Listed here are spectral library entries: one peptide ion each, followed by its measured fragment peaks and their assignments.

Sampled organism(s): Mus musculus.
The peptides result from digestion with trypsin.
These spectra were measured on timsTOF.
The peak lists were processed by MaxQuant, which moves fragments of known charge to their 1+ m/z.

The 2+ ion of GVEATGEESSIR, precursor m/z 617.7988
1. 86.097 : 29 (immonium L/I)
2. 101.071 : 10
3. 102.055 : 38 (immonium E)
4. 110.072 : 21
5. 120.081 : 8
6. 127.087 : 11
7. 129.102 : 100 (a2+)
8. 130.086 : 5
9. 136.076 : 13
10. 143.118 : 23
11. 147.113 : 12
12. 155.082 : 5
13. 157.097 : 49 (b2+)
14. 159.076 : 5
15. 171.113 : 8
16. 173.092 : 9
17. 175.119 : 20 (y1+)
18. 181.109 : 8
19. 185.092 : 14
20. 187.107 : 10
21. 189.123 : 5
22. 192.076 : 11
23. 199.108 : 6
24. 200.140 : 6
25. 201.087 : 7
26. 201.123 : 12
27. 209.103 : 74
28. 213.087 : 5
29. 215.103 : 8
30. 217.118 : 97
31. 223.155 : 13
32. 229.118 : 10
33. 241.081 : 9
34. 244.166 : 8
35. 245.076 : 6
36. 251.150 : 13
37. 256.202 : 9
38. 266.150 : 8
39. 284.120 : 7
40. 286.137 : 23 (b3+)
41. 302.134 : 10 (int. EAT)
42. 304.150 : 19
43. 314.170 : 12
44. 357.180 : 6 (b4+)
45. 366.176 : 5
46. 372.166 : 20
47. 373.208 : 20
48. 383.194 : 7
49. 401.204 : 13 (int. VEAT)
50. 430.246 : 6
51. 431.248 : 15
52. 462.268 : 10 (y4+)
53. 487.190 : 7
54. 547.250 : 6
55. 585.293 : 6
56. 591.310 : 13 (y5+)
57. 600.288 : 5
58. 720.353 : 8 (y6+)
59. 777.373 : 39 (y7+)
60. 878.420 : 36 (y8+)
61. 949.456 : 18 (y9+)
62. 950.436 : 9
63. 1078.497 : 11 (y10+)
64. 1216.573 : 5
Probability correct: 99%

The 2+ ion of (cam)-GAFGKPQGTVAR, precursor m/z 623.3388
1. 86.100 : 2
2. 87.053 : 1
3. 87.059 : 3
4. 101.074 : 2
5. 102.058 : 1
6. 110.066 : 2
7. 110.075 : 6
8. 120.074 : 2
9. 120.084 : 10
10. 129.106 : 28
11. 130.090 : 2
12. 136.079 : 2
13. 141.106 : 8
14. 147.117 : 3
15. 158.082 : 4
16. 158.097 : 31
17. 162.095 : 1
18. 169.101 : 6
19. 175.123 : 9
20. 186.074 : 3
21. 186.092 : 49
22. 186.128 : 15
23. 187.112 : 2
24. 207.095 : 1
25. 207.118 : 19
26. 212.144 : 4
27. 213.092 : 2
28. 235.114 : 2
29. 240.139 : 8
30. 246.132 : 1
31. 279.135 : 5
32. 294.185 : 1
33. 303.214 : 9
34. 304.134 : 2
35. 333.160 : 7 (b3+)
36. 333.197 : 12
37. 364.707 : 4 (y7++)
38. 366.180 : 1
39. 373.151 : 2
40. 390.178 : 3 (b4+)
41. 457.268 : 3 (y9++)
42. 500.269 : 2 (b5-H2O+)
43. 503.294 : 3 (y5+)
44. 533.725 : 2
45. 605.333 : 1
46. 631.353 : 2 (y6+)
47. 711.379 : 2 (y7-NH3+)
48. 728.404 : 100 (y7+)
49. 856.500 : 7 (y8+)
50. 913.521 : 21 (y9+)
51. 1060.588 : 29 (y10+)
52. 1085.489 : 5
53. 1131.632 : 3 (y11+)
54. 1227.655 : 2
55. 1245.664 : 67 (p+)
Probability correct: 85%